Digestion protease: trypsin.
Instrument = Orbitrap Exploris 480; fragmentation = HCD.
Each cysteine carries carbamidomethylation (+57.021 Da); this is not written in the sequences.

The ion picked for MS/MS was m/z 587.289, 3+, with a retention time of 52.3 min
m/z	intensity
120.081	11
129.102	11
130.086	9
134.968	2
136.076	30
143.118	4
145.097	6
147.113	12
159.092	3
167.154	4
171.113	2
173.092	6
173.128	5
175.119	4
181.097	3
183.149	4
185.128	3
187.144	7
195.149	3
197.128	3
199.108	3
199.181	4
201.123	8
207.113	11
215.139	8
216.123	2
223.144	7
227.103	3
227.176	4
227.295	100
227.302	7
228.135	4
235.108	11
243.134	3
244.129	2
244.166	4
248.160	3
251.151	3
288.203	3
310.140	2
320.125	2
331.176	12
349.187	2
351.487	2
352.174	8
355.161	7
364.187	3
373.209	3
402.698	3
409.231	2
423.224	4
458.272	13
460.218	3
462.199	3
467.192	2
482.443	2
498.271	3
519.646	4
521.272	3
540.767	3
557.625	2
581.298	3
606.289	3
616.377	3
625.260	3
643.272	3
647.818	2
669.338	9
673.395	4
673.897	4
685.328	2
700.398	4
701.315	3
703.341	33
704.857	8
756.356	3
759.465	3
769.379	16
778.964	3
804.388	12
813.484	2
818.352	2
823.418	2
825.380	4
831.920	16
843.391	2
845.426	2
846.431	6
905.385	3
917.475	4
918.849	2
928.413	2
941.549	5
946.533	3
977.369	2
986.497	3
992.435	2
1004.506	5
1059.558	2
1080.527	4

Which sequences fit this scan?
YAASSYLSLTPEQW(+15.99)K
Confidence: fairly high, 90%

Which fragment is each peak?
* 147.113 = y1
* 349.187 = y2
* 606.289 = y4
* 703.341 = y5
* 352.174 = y5++
* 804.388 = y6
* 402.698 = y6++
* 917.475 = y7
* 1004.506 = y8
* 235.108 = b2
* 643.272 = b6
* 756.356 = b7
* 843.391 = b8
* 129.102 = y1-H2O
* 130.086 = y1-NH3
* 331.176 = y2-H2O
* 460.218 = y3-NH3
* 685.328 = y5-H2O
* 986.497 = y8-H2O
* 462.199 = b5-H2O
* 625.260 = b6-H2O
* 825.380 = b8-H2O
* 207.113 = a2
* 355.161 = PEQ internal
* 364.187 = SYL internal
* 136.076 = Imm-Y
* 159.092 = Imm-W

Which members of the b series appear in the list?
b2, b6, b7 and b8.

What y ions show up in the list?
y1, y2, y4, y5, y6, y7 and y8.

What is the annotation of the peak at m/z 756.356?
The peak at m/z 756.356 is assigned to b7, which represents the first 7 residues (YAASSYL), charge 1+.